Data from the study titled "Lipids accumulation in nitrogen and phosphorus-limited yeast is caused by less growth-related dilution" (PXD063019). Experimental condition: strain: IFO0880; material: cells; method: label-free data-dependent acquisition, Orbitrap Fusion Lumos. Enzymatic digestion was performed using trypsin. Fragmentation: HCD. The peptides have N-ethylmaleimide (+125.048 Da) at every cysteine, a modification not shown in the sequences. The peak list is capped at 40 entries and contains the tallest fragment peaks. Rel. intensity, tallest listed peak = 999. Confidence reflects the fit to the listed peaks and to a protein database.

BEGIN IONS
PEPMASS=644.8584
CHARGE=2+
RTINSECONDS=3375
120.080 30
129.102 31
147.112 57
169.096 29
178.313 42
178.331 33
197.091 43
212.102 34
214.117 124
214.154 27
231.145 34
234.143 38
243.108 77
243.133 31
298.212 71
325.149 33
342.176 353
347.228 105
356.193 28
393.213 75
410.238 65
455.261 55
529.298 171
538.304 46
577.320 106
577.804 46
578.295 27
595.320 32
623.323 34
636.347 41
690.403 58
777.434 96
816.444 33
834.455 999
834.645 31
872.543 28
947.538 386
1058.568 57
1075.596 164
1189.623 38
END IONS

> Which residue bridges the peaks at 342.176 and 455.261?
Between the peaks lies a gap of 113.085, matching leucine or isoleucine (L/I), for which the residue mass is 113.084.

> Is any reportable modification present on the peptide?
The answer is no.

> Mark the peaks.
y1-H2O	129.102
y1	147.112
b2-NH3	197.091
b2	214.117
NQ internal	243.108
b3-NH3	325.149
b3	342.176
y3	347.228
NQI internal	356.193
b4	455.261
y10-H2O++	529.298
y10++	538.304
y5	577.320
y11++	595.320
prec-NH3++	636.347
y6	690.403
y7	777.434
y8-H2O	816.444
y8	834.455
y9	947.538
y10-NH3	1058.568
y10	1075.596

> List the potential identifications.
{"VNQIGSITESIK": 0.99}

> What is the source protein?
phosphopyruvate hydratase (AAT19DRAFT_9037, A0A2T0AIZ8, Rhodotorula toruloides), residues 373 to 384; number of other genes with the same peptide: 3.

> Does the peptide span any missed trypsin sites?
It has none.